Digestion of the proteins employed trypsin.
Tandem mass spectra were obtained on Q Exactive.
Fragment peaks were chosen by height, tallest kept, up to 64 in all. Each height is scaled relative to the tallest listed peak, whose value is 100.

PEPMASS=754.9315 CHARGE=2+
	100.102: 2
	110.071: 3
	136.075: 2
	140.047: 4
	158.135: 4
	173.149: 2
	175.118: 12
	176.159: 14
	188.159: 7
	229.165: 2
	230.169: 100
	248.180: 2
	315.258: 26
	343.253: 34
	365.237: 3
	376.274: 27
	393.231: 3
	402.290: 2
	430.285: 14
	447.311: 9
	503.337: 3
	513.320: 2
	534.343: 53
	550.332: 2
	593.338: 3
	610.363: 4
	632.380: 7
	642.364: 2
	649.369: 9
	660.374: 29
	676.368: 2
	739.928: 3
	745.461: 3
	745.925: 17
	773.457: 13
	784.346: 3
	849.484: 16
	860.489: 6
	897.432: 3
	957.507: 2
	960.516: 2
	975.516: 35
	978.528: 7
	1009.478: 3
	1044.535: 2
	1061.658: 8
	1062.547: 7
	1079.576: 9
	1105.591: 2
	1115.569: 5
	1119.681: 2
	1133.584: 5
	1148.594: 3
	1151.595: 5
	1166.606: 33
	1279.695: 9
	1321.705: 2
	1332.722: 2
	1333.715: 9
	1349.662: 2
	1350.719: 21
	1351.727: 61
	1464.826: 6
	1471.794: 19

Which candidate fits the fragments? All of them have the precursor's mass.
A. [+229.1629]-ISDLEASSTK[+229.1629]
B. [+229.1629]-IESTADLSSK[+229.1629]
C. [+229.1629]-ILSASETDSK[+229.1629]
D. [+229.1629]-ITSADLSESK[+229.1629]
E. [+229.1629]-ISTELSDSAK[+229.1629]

E = [+229.1629]-ISTELSDSAK[+229.1629]. Compare the matched b and y ions: 6 for A, 7 for B, 4 for C, 5 for D and 16 for E.

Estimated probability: 99%
Interpreted peaks:
y1	376.274
y2	447.311
y3	534.343
y4	649.369
y6	849.484
y7	978.528
y8	1079.576
y9	1166.606
b1	343.253
b2	430.285
b4	660.374
b5	773.457
b6	860.489
b7	975.516
b8	1062.547
b9	1133.584
y7-18	960.516
y9-18	1148.594
b3-18	513.320
b4-18	642.364
b7-18	957.507
b8-18	1044.535
b9-18	1115.569
a1	315.258
a2	402.290
a3	503.337
a4	632.380
a5	745.461
a9	1105.591
p-18^2+	745.925
whole tag	230.169